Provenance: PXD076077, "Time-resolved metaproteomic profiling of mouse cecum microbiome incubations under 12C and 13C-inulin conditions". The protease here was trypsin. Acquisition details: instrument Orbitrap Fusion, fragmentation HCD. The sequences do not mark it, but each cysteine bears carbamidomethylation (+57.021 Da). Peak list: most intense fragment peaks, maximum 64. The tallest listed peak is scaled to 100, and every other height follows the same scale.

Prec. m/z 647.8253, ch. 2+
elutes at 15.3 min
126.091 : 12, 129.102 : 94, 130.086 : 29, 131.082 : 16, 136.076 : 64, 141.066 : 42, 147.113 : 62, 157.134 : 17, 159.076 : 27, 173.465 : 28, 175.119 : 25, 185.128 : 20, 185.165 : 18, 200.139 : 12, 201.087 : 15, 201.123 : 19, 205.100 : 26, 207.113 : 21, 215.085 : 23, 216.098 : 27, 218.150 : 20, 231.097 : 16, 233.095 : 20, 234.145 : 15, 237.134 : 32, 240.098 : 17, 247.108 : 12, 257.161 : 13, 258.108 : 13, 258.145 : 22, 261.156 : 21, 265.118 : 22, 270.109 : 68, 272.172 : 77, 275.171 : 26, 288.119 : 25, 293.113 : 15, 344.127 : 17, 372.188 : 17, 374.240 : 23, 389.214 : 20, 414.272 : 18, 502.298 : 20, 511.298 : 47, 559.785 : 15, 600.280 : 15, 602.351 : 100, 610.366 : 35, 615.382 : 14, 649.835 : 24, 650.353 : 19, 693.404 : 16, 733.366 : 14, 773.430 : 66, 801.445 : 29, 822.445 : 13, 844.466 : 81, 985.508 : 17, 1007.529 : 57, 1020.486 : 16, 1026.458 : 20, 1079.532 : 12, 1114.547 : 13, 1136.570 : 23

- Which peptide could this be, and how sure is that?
  GTEYAYVHVQK
Confidence: near certain

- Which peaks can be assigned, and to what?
  y1-H2O 129.102
y1-NH3 130.086
a2 131.082
imm Y 136.076
b2-H2O 141.066
y1 147.113
b2 159.076
internal-TE 231.097
internal-VH 237.134
y2-H2O 257.161
y2-NH3 258.145
internal-EY-CO 265.118
b3-H2O 270.109
y2 275.171
b3 288.119
internal-EY 293.113
y3 374.240
y4 511.298
y9-H2O(2+) 559.785
y5 610.366
y6 773.430
y7 844.466
y8 1007.529
b9 1020.486
y9 1136.570